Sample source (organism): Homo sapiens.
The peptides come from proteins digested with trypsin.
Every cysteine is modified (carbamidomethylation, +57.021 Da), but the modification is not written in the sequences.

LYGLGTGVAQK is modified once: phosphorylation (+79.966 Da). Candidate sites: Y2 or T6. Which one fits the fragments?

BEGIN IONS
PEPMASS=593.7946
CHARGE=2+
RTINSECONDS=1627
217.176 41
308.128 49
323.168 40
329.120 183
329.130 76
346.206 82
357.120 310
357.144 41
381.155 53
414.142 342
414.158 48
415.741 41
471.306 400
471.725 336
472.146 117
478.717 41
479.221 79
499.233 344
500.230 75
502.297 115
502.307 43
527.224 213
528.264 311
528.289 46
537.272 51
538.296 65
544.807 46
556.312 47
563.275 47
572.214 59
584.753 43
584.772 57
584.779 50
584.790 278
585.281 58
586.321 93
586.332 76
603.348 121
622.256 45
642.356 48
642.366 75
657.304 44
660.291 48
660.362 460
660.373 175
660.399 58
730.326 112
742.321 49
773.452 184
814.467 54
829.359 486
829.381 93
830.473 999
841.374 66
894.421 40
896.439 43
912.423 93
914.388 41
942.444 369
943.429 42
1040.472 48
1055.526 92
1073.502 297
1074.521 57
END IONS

On the basis of b(2) at 357.120, b(3) at 414.142 and y(9) at 830.473, the site that fits is Y2, not T6. The modification lies on Y2, hence LY[Phospho]GLGTGVAQK.

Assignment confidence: 0.99
Explained peaks: 329.130 a(2), 346.206 y(3), 357.120 b(2), 414.142 b(3), 415.741 y(9)++, 499.233 a(4), 502.297 y(5), 527.224 b(4), 544.807 prec-H3PO4++, 584.790 prec-H2O++, 585.281 prec-NH3++, 586.321 y(6)-NH3, 603.348 y(6), 642.356 y(7)-H2O, 660.373 y(7), 742.321 b(7), 773.452 y(8), 830.473 y(9), 841.374 b(8), 894.421 b(9)-H2O, 912.423 b(9), 1040.472 b(10), 1073.502 y(10)